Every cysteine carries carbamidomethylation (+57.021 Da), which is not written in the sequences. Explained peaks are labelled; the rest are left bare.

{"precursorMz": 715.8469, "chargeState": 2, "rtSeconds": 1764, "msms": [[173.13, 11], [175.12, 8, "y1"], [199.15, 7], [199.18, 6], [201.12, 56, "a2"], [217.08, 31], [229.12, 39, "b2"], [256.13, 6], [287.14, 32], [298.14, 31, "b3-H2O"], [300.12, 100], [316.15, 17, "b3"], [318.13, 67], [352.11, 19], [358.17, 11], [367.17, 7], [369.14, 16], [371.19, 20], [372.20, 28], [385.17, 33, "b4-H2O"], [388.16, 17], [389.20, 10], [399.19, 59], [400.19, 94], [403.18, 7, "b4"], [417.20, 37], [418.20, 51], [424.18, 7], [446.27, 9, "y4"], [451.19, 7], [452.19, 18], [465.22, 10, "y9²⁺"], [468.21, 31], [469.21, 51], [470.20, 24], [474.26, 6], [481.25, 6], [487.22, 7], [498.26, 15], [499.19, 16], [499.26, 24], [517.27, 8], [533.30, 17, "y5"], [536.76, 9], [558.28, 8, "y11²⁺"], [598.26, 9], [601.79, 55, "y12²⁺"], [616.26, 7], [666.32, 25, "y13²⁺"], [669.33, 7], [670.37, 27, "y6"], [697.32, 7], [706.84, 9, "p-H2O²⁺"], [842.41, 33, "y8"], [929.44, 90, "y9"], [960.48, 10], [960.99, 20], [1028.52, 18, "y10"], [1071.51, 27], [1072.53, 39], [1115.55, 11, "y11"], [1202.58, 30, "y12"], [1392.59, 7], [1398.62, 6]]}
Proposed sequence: VESSVSGDHSGTLR, 0.99
Elemental formula: C57H95N19O24; Measured neutral mass: 1429.679 Da

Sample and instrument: The sample analysed here came from Homo sapiens. Dissociation method: HCD.